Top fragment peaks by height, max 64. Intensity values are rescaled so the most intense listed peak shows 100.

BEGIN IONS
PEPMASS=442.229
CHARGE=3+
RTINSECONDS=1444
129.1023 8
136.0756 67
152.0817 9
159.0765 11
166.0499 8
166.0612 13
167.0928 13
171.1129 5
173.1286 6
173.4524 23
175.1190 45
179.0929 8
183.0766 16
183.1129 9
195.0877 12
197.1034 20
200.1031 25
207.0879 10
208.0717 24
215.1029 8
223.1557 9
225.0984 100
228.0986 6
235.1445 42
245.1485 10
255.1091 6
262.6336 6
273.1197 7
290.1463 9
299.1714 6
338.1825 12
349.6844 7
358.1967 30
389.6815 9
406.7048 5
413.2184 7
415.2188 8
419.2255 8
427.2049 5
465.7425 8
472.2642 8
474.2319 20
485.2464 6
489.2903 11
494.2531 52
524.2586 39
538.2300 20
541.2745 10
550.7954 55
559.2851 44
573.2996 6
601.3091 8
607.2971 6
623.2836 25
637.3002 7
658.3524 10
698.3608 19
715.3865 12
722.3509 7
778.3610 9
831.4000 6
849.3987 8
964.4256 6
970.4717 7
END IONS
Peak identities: 175.12 y_1 +R; 489.29 y_4 +TGR; 245.15 y_4^2; 715.39 y_6 +PE; 358.20 y_6^2; 415.22 y_7^2 +N; 465.74 y_8^2 +T; 494.25 y_9^2 +G; 550.80 y_10^2 +I; 413.22 y_11^3 +H; 225.10 b_2 +SH; 338.18 b_3 +I; 472.26 y_4-NH3; 601.31 y_5-NH3; 698.36 y_6-NH3; 349.68 y_6-NH3^2; 406.70 y_7-NH3^2; 970.47 y_9-NH3; 485.25 y_9-H2O^2; 207.09 b_2-H2O; 197.10 a_2; 159.08 int. GT; 171.11 int. IG; 255.11 int. GTN-H2O; 273.12 int. GTN; 541.27 int. PETGR
Leading candidate: SHIGTNPETGRR (0.99)
Formula: C53H89N21O19 | Calculated mass: 1323.6644 Da | Matched intensity: 46% | Backbone bonds with an ion: 8 of 11 | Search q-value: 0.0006 | From protein: 3-oxoacid CoA-transferase, A subunit (ctfA, D5RCS0) | Residues: 76-87 | Organism: Fusobacterium nucleatum | Measured neutral mass: 1323.665 Da | Residues whose order the peaks leave open: P7-E8, T9-R11

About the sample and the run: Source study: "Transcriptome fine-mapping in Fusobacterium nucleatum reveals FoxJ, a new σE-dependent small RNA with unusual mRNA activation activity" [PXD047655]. This sample is of Fusobacterium nucleatum subsp. nucleatum ATCC 23726 origin. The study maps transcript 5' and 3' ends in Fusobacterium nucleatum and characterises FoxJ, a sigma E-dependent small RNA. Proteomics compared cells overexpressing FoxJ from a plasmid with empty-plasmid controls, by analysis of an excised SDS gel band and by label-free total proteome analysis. Conditions of this sample: strain: ATCC 23726; material: cells; genome: NZ_CP028109.1. enzyme=trypsin. Instrument and fragmentation method: Orbitrap Fusion, HCD.